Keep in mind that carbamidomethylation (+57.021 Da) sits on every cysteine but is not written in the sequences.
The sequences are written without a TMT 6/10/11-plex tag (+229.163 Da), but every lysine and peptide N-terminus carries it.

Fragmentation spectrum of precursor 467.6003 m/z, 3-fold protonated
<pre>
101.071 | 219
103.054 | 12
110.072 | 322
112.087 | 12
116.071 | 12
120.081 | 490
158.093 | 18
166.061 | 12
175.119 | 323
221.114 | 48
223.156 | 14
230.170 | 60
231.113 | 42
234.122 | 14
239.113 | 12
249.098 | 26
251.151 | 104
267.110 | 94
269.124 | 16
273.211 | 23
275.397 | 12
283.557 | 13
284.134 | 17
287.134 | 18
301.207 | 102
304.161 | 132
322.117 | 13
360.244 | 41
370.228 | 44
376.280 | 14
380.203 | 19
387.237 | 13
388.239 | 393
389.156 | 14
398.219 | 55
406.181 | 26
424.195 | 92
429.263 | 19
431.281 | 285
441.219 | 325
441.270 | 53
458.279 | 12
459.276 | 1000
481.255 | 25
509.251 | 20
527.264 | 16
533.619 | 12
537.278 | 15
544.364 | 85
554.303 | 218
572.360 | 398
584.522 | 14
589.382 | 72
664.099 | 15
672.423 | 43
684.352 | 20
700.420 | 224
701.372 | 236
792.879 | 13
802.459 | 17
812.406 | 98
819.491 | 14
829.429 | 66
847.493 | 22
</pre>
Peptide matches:
1) ASALQFLHER (confidence 0.99)
Formula: C60[13C]4H102N17[15N]O17; Cleavages seen: 9 of 9; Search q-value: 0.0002; Protein match: Serine/threonine-protein kinase ULK3 (ULK3, Q6PHR2); Taxon: Homo sapiens; Measured neutral mass: 1399.779 Da; Order taken from the database: none
Annotation:
mz,ion
101.071,imm Q
110.072,imm H
112.087,imm R-NH3
120.081,imm F
158.093,y1-NH3
175.119,y1
221.114,y3²⁺
223.156,internal LH-CO
230.170,intact tag
239.113,internal HE-CO
249.098,internal HE-H2O
251.151,internal LH
267.110,internal HE
273.211,a1
287.134,y2-NH3
301.207,b1
304.161,y2
360.244,a2
370.228,b2-H2O
388.239,b2
398.219,internal FLH
424.195,y3-NH3
431.281,a3
441.219,y3
441.270,b3-H2O
459.276,b3
527.264,internal FLHE
537.278,y4-NH3
544.364,a4
554.303,y4
572.360,b4
672.423,a5
684.352,y5-NH3
700.420,b5
701.372,y5
812.406,y6-NH3
819.491,a6
829.429,y6
847.493,b6

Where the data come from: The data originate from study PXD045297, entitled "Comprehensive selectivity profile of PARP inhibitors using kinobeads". The sample was taken from Homo sapiens. Kinobeads competition pull-down with PARP inhibitors (olaparib, talazoparib, niraparib) in a lysate mix of human cell lines and placenta, in a 9-point dose-response with TMT quantification. The aim is to find kinase off-targets of each inhibitor. Sample conditions: material: lysate mix of HEK293, K-562, HepG2 cells and placenta; method: kinobeads pull-down, TMT labelled. Proteins were proteolysed with trypsin.